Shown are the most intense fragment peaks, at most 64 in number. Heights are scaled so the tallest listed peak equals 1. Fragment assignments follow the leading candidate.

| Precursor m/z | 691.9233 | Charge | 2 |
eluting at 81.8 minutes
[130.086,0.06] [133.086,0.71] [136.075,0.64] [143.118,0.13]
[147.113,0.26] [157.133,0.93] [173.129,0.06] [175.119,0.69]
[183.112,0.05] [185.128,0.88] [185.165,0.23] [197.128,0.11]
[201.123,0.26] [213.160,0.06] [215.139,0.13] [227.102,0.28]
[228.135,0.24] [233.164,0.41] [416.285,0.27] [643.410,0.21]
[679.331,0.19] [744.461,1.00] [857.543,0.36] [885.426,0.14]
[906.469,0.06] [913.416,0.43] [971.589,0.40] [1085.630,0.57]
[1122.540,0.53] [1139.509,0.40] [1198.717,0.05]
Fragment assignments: y1-NH3 = 130.086; y1 = 147.113; a2 = 157.133; b2 = 185.128; LV-CO internal = 185.165; LT-H2O internal = 197.128; LV internal = 213.160; LT internal = 215.139; LN internal = 228.135; y4 = 416.285; y6 = 643.410; y7 = 744.461; y8 = 857.543; y9 = 971.589; y10 = 1085.630; y11 = 1198.717
Leading candidate: ALLNNLTNLGLVK - 99%
PTMs: none
Elemental formula: C62H111N17O18
Monoisotopic mass: 1381.8293 Da
Error: +2.0 ppm
Explained intensity: 54%
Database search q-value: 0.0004
Residues whose order the peaks leave open: A1-L2, N8-L9, G10-V12

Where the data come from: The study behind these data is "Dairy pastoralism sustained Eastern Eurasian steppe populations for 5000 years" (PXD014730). Ancient dental calculus from individuals at archaeological sites in the Eastern Eurasian steppe was analysed by shotgun proteomics to detect dietary milk proteins. The aim was to date the onset of ruminant and horse dairying across about 5000 years. Sample conditions: organism: Homo sapiens (ancient); material: dental calculus; extract: demineralized, SP3 protein extraction. The digesting enzyme was trypsin. Instrument for these spectra: Q Exactive.